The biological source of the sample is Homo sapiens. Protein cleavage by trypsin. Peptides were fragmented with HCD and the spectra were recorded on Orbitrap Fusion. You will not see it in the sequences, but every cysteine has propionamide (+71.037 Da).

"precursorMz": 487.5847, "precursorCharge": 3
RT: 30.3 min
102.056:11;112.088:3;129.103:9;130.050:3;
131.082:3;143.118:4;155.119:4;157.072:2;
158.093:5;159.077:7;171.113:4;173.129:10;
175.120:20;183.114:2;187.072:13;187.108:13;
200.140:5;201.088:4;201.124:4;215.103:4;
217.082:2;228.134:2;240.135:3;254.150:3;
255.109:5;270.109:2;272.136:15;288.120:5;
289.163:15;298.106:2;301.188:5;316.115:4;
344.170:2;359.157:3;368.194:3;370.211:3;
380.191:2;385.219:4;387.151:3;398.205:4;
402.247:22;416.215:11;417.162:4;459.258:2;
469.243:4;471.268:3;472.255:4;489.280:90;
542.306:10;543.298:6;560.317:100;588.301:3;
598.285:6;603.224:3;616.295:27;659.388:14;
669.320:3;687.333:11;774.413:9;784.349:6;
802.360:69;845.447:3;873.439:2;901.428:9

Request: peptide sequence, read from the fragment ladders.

Precursor (3+) at m/z 487.5847: neutral mass 1459.732 Da.

The y series is read from the C-terminus and starts from water plus a proton (19.018):
y1 175.120: +156.102 = R
y2 289.163: +114.043 = N
y3 402.247: +113.084 = L/I
y4 489.280: +87.033 = S
y5 560.317: +71.037 = A
y6 659.388: +99.071 = V
y7 774.413: +115.025 = D
y8 845.447: +71.034 = A
Last y ion to whole peptide (MH+): 615.29 = residues left unassigned

Starting from a proton (1.007), the b series reads from the N-terminus:
b2 200.140: +199.133 = a mass that would fit A + K
b3 301.188: +101.048 = T
b4 416.215: +115.027 = D
b6 616.295: +200.080 = a mass that would fit A + E
b7 687.333: +71.038 = A
b8 802.360: +115.027 = D
b9 901.428: +99.068 = V

So far the sequence reads (199.133 Da)TD(200.080 Da)ADVASLNR, with masses in place of the unread parts. Leu and Ile weigh the same, so both are written L.

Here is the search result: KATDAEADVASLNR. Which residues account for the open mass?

199.133: KA, 199.132 by calculation
200.080: AE, 200.080 by calculation
Calculated mass 1459.727 Da; observed 1459.732 Da.

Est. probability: 99%
Peak assignments: 175.120 is y1, 289.163 is y2, 402.247 is y3, 489.280 is y4, 560.317 is y5, 659.388 is y6, 774.413 is y7, 845.447 is y8, 200.140 is b2, 301.188 is b3, 416.215 is b4, 616.295 is b6, 687.333 is b7, 344.170 is b7²⁺, 802.360 is b8, 901.428 is b9, 158.093 is y1-NH3, 272.136 is y2-NH3, 385.219 is y3-NH3, 471.268 is y4-H2O, 472.255 is y4-NH3, 542.306 is y5-H2O, 183.114 is b2-NH3, 398.205 is b4-H2O, 469.243 is b5-H2O, 598.285 is b6-H2O, 669.320 is b7-H2O, 784.349 is b8-H2O, 588.301 is a6, 873.439 is a9, 131.082 is AS-CO internal, 143.118 is VA-CO internal, 159.077 is AS internal, 171.113 is VA internal, 173.129 is SL-CO internal, 187.072 is DA internal, 187.108 is DV-CO internal, 201.088 is AE internal, 201.124 is SL internal, 215.103 is DV internal, 217.082 is TD internal, 228.134 is LN internal, 270.109 is ATD-H2O internal, 288.120 is ATD internal, 298.106 is DAE-H2O internal, 316.115 is DAE internal, 359.157 is ATDA internal, 387.151 is DAEA internal, 417.162 is TDAE internal, 102.056 is immonium E, 112.088 is immonium R-NH3